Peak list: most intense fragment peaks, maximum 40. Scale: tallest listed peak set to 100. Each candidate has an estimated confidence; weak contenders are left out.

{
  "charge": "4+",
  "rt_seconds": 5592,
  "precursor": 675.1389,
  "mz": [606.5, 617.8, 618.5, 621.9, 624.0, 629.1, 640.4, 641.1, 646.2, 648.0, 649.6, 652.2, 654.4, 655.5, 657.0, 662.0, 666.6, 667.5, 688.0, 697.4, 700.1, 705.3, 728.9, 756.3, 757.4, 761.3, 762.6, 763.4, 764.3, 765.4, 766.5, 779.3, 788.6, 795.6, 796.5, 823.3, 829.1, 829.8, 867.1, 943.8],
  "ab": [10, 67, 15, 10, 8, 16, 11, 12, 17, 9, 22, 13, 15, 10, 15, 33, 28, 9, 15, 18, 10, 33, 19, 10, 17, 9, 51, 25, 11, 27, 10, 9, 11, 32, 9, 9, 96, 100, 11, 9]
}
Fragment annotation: y24+++ (829.1), y22+++ (762.6), y20+++ (705.3), y23+++ (795.6), y15++ (765.4), y14++ (700.1), y18++ (943.8)
Shortlist:
1. VLTVTAVQENLMSALAEARKGLAALK 90%
Mass error: +0.2 ppm | Share of listed intensity explained: 30% | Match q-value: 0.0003 | Stretches of unproven order: V1-L2, T5-A6, V7-Q8, E9-L11, S13-K26

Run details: The protease used was trypsin. Note that fragmentation was by CID. Fragments were measured at unit resolution, so match them within 0.5 m/z.